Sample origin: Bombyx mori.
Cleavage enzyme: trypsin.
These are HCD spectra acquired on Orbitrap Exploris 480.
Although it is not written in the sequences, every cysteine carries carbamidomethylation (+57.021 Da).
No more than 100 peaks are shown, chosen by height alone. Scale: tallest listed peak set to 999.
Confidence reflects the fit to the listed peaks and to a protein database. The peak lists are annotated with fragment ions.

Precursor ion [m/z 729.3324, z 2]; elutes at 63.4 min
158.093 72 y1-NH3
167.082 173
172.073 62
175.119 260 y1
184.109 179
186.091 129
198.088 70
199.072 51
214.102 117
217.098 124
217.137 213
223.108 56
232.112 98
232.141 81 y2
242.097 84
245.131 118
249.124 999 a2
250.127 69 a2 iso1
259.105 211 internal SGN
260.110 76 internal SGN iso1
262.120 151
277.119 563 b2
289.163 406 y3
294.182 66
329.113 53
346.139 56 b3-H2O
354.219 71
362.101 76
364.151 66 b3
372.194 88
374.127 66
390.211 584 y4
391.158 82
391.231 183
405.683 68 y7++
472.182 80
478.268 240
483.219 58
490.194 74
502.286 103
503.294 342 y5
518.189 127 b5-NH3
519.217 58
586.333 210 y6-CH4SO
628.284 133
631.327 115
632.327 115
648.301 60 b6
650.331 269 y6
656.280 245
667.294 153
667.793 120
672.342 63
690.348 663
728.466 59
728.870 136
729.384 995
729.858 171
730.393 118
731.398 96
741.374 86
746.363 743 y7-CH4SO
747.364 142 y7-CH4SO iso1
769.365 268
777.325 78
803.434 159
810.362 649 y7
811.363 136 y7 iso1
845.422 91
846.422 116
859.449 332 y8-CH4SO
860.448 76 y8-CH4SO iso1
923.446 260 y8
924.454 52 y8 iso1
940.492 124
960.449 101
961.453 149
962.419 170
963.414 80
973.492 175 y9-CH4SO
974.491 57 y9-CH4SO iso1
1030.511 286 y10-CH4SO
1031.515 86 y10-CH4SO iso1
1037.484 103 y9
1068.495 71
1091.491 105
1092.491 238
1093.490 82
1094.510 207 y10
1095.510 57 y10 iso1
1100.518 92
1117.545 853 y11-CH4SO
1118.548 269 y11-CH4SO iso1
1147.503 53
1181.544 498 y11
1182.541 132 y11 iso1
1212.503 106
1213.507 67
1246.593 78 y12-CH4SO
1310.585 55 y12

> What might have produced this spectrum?
1) FESGNLCM[Oxidation]ITGGR | 0.99
Further peaks fit a co-eluting peptide: FNEQHIPDSPFK [z=2] - b2 262.120, y2 294.182, y4 478.268, b4 519.217, b5 656.280, y6 690.348, b6 769.365, y7 803.434, y8 940.492